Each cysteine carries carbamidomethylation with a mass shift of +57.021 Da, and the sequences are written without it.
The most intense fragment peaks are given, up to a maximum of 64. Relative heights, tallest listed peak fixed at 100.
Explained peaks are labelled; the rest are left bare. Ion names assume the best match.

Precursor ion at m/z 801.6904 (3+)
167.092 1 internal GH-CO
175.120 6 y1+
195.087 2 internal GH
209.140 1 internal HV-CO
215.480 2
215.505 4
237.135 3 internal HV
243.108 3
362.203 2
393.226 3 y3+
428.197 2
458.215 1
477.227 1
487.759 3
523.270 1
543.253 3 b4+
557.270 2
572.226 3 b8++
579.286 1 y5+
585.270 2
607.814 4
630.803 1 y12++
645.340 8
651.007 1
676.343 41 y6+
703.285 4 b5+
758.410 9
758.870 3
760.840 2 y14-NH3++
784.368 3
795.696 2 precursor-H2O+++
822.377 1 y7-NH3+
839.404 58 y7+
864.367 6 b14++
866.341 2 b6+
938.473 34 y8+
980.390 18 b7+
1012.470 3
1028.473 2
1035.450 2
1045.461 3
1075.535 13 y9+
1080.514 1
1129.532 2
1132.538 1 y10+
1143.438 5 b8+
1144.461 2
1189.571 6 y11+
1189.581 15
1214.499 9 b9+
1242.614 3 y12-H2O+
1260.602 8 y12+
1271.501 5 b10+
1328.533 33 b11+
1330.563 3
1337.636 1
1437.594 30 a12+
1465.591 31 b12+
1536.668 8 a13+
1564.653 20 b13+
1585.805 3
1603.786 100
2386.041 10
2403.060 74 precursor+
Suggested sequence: REQECYNYAGGHVYPGEAFR
Match confidence: 99%
Chemical formula: C105H147N31O33S
Explained intensity: 69%
Bonds covered: 14 of 19
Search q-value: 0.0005
From protein: thioredoxin-dependent peroxiredoxin (prdx4, A3KP44)
Residues: 36-55
Observed mass: 2402.049 Da

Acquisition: The sample was obtained from Danio rerio. Sample conditions: material: regenerating mandible tissue. Proteins were cut into peptides with trypsin. Tandem mass spectra were obtained on Q Exactive HF. Where isotope peaks gave a fragment's charge, it was converted to its singly charged m/z.